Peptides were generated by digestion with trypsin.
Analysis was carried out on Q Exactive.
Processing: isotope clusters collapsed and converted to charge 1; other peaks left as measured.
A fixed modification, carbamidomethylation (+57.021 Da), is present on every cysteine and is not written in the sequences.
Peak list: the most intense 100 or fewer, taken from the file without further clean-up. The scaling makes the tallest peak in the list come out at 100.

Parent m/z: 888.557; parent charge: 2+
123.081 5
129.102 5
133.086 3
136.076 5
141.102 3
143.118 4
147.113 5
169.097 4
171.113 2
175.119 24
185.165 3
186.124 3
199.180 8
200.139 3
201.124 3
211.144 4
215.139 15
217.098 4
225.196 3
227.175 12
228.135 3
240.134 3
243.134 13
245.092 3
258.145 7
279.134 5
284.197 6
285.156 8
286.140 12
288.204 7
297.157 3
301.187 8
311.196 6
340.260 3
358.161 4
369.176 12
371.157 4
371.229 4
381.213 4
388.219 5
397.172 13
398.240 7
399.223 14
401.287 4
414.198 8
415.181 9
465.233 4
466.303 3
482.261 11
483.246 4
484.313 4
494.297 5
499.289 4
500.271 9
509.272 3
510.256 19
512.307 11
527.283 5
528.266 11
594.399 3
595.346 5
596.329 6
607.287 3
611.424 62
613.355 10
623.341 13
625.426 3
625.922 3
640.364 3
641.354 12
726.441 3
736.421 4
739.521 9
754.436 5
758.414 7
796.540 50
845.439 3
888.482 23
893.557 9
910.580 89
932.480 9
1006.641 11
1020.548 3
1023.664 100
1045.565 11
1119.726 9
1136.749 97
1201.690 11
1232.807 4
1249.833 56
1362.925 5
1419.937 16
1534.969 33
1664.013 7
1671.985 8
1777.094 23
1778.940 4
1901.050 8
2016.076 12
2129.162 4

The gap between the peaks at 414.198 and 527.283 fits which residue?
Gap 113.085: leucine or isoleucine (L/I), residue mass 113.084.

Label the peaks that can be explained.
175.12 (y_1+ +R), 288.20 (y_2+ +I), 401.29 (y_3+ +L), 611.42 (y_5+ +PL), 739.52 (y_6+ +K), 796.54 (y_7+ +G), 910.58 (y_8+ +N), 1023.66 (y_9+ +L), 1136.75 (y_10+ +L), 1249.83 (y_11+ +L), 625.43 (y_11++), 1362.93 (y_12+ +L), 1419.94 (y_13+ +G), 243.13 (b_2+ +IE), 414.20 (b_4+ +NG), 527.28 (b_5+ +L), 640.36 (b_6+ +L), 594.40 (y_5-NH3+), 893.56 (y_8-NH3+), 1006.64 (y_9-NH3+), 1119.73 (y_10-NH3+), 1232.81 (y_11-NH3+), 397.17 (b_4-NH3+), 509.27 (b_5-H2O+), 510.26 (b_5-NH3+), 623.34 (b_6-NH3+), 736.42 (b_7-NH3+), 215.14 (a_2+), 499.29 (a_5+), 143.12 (int. GL-CO), 171.11 (int. GL), 186.12 (int. GK), 199.18 (int. LL-CO), 200.14 (int. LN-CO), 211.14 (int. PL), 227.18 (int. LL), 228.14 (int. LN), 284.20 (int. GLL), 285.16 (int. NGL), 340.26 (int. LLL), 398.24 (int. NGLL), 625.92 (y_11++ iso1)

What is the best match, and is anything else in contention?
IENGLLLLNGKPLLIR, probability 0.99

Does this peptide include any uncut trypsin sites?
No missed sites.

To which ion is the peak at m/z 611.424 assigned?
Peak m/z 611.424 -> y_5+: the last 5 residues (PLLIR), charge 1+.

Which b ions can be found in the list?
b2, b4, b5 and b6.

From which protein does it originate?
Beta-galactosidase (lacZ, P00722, Escherichia coli), residues 338 to 353.